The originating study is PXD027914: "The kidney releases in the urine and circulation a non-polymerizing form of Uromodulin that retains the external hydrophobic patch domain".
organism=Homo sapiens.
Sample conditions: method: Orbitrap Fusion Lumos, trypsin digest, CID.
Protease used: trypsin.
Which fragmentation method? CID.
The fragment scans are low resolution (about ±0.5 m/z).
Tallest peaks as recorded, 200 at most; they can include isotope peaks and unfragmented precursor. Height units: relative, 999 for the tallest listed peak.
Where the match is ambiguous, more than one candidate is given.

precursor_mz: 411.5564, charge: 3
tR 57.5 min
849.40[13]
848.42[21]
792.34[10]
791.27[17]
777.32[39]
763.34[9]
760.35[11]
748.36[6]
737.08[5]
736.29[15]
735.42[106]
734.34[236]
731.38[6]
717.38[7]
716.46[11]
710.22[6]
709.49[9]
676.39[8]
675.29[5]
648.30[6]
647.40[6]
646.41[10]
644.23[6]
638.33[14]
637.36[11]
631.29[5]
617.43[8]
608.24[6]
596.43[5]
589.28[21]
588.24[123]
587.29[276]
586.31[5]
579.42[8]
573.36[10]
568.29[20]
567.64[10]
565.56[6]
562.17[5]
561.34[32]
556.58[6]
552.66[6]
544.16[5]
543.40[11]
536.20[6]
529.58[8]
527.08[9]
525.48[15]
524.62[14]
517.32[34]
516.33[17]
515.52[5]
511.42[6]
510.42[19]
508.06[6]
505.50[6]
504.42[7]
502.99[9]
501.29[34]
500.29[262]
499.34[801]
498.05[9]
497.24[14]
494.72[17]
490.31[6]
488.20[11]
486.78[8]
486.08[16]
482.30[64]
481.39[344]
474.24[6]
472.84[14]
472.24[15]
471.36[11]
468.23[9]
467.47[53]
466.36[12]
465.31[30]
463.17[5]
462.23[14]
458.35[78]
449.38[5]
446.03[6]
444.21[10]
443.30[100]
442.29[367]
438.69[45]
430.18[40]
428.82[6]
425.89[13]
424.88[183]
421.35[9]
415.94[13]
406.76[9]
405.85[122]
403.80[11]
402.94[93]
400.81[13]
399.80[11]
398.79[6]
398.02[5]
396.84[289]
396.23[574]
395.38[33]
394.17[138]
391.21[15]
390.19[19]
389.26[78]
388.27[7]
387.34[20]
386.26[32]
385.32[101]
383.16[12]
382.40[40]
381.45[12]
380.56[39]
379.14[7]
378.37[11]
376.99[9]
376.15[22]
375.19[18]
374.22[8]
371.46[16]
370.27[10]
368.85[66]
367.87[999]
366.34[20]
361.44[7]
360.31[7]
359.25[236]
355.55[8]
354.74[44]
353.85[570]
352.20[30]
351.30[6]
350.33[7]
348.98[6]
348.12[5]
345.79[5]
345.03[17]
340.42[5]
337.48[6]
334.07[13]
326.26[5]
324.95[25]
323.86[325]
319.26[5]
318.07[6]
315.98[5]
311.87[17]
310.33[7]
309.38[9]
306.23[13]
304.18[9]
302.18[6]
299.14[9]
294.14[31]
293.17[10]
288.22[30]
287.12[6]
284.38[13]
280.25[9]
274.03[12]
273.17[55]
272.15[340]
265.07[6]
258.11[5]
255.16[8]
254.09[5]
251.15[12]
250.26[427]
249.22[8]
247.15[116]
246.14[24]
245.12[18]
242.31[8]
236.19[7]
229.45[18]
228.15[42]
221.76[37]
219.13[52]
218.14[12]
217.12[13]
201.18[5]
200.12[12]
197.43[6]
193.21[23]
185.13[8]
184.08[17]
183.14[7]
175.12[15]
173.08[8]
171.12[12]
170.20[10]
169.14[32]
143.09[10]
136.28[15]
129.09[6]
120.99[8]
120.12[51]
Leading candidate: FRPDAFGGLPR (firm)
Modified residues: none
Chemical formula: C57H85N17O14
Theoretical neutral mass: 1231.6462 Da
Precursor mass error: +1.0 ppm
Intensity explained: 62%
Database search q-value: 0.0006
Source protein: Carboxypeptidase N subunit 2 (CPN2, P22792)
Protein positions: 88-98
Peak annotations:
- 250.26: y5++
- 272.15: y2
- 294.14: b5++
- 323.86: y6++
- 359.25: y7++
- 367.87: b6++
- 385.32: y3
- 386.26: y3 isotope
- 396.23: b7++
- 405.85: prec-H2O+++
- 424.88: b8++
- 442.29: y4
- 443.30: y4 isotope
- 465.31: y9++
- 481.39: b9++
- 499.34: y5
- 500.29: y5 isotope
- 587.29: b5
- 588.24: b5 isotope
- 734.34: b6
- 735.42: b6 isotope
- 848.42: b8
- 849.40: b8 isotope